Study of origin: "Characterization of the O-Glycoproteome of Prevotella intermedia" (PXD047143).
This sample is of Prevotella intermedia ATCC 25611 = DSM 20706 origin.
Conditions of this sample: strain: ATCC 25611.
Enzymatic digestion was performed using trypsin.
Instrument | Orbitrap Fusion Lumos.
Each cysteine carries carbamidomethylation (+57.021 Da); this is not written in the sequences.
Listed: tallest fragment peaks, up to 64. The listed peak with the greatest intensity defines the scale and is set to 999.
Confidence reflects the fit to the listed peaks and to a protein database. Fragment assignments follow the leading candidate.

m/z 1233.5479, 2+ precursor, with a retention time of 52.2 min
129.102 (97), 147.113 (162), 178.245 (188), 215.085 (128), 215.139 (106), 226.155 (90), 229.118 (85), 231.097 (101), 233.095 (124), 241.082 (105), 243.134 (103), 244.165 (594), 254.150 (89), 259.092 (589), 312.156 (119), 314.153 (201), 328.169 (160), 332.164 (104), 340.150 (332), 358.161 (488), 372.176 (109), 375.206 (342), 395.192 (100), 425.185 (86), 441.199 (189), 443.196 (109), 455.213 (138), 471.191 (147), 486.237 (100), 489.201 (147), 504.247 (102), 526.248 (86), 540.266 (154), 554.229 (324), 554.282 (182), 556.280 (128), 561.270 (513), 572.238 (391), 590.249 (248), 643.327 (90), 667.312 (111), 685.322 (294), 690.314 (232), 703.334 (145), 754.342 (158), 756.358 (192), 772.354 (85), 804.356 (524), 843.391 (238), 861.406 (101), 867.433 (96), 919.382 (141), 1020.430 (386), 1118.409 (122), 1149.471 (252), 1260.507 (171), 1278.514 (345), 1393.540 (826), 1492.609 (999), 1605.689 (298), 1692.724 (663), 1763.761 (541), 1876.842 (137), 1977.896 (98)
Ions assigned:
y1 147.113
y2 244.165
y3 375.206
y4 504.247
y5 561.270
y6 690.314
y7 804.356
y8 919.382
y9 1020.430
y10 1149.471
y11 1278.514
y12 1393.540
y13 1492.609
y14 1605.689
y15 1692.724
y16 1763.761
y17 1876.842
y18 1977.896
b2 259.092
b3 358.161
b4 489.201
b5 590.249
b6 703.334
b8 861.406
y1-H2O 129.102
y2-H2O 226.155
y4-H2O 486.237
y11-H2O 1260.507
b2-H2O 241.082
b3-H2O 340.150
b4-H2O 471.191
b5-H2O 572.238
b6-H2O 685.322
b7-H2O 756.358
b8-H2O 843.391
a2 231.097
MT-H2O internal 215.085
TL internal 215.139
EV internal 229.118
MT internal 233.095
VMT-H2O internal 314.153
VMT internal 332.164
Proposed sequence: EEVMTLASIVDEETDNEGEMPK
Match probability: 99%
Alternative assignments: n/a
PTMs: none; Molecular formula: C101H164N24O43S2; Monoisotopic mass: 2465.0826 Da; Mass error: -0.5 ppm; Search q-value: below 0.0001; From protein: Endolytic murein transglycosylase (mltG, A0A2G8ICC4); Residues: 208-229; Taxon: Prevotella intermedia; Precursor neutral mass: 2465.081 Da; Residues the ladder does not order: none